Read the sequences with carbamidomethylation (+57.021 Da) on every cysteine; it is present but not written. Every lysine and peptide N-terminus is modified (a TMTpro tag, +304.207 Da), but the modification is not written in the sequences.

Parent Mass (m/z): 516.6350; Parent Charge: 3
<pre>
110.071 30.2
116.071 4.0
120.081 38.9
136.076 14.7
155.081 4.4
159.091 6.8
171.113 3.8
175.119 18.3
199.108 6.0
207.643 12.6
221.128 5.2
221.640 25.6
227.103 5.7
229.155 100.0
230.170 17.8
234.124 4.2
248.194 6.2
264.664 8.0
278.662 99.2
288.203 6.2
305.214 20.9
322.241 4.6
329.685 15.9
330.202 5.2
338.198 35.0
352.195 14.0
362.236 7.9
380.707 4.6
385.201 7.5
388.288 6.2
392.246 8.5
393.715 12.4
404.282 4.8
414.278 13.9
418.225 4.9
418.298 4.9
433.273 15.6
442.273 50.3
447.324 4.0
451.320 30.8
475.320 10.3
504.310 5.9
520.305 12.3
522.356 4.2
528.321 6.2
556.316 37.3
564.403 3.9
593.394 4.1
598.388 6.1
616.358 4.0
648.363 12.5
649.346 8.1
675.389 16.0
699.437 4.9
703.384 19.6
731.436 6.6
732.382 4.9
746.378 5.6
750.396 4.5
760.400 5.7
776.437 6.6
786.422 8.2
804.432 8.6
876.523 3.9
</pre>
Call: SQETVTFK (confidence 0.90)
Mods: only the fixed ones
Explained intensity: 16%
Cleavages seen: 7 of 7
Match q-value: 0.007
Source protein: Zinc finger protein 286A (ZNF286A, Q9HBT8)
Taxon: Homo sapiens
Observed mass: 1546.883 Da
Order not shown by the fragments: none
Ions assigned: {"120.081": "imm(F)", "305.214": "tag ion", "392.246": "b1", "451.320": "y1", "520.305": "b2", "598.388": "y2", "649.346": "b3", "699.437": "y3", "732.382": "b4-18", "750.396": "b4"}

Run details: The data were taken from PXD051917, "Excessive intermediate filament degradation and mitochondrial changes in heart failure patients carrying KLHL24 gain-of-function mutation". Material from Homo sapiens was analysed. Cleavage enzyme: trypsin. MS/MS on Orbitrap Exploris 480, fragmentation by HCD.